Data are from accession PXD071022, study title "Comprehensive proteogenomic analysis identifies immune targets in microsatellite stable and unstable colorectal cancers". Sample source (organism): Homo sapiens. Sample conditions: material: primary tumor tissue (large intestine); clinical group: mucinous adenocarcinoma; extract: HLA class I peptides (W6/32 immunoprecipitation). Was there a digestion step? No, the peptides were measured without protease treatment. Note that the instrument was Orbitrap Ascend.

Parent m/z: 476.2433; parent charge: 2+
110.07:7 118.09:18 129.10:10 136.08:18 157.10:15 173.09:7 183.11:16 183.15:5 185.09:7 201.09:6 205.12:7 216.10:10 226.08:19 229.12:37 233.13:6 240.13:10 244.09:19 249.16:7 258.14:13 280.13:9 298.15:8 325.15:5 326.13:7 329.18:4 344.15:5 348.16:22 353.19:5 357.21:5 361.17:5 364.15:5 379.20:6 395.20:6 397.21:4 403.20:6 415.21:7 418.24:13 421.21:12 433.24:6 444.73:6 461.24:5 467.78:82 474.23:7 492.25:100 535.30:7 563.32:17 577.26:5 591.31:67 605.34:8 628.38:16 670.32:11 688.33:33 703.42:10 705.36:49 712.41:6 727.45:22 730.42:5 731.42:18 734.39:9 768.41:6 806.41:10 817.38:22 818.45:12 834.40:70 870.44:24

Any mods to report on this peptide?
No, none to report.

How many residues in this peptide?
Peptide length = 8 residues.

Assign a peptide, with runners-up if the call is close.
KEYAVNEV
Match probability: 0.99

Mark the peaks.
y1 (118.09); Imm-Y (136.08); int NE-28 (216.10); int NE-18 (226.08); y2-18 (229.12); b2-18 (240.13); int NE (244.09); b2 (258.14); y3-17 (344.15); y3 (361.17); int EYA (364.15); b3-18 (403.20); b3 (421.21); b4-18 (474.23); a5 (563.32); b5 (591.31); b6-17 (688.33); b6 (705.36); a7 (806.41); b7-17 (817.38); b7 (834.40)
Apparently also in the isolation window: SPYIPPHAA (2+, m/z 476.75): b2 (185.09); y3 (298.15); b3 (348.16); y4 (395.20); b4 (461.24); y5 (492.25); y6 (605.34); y7 (768.41)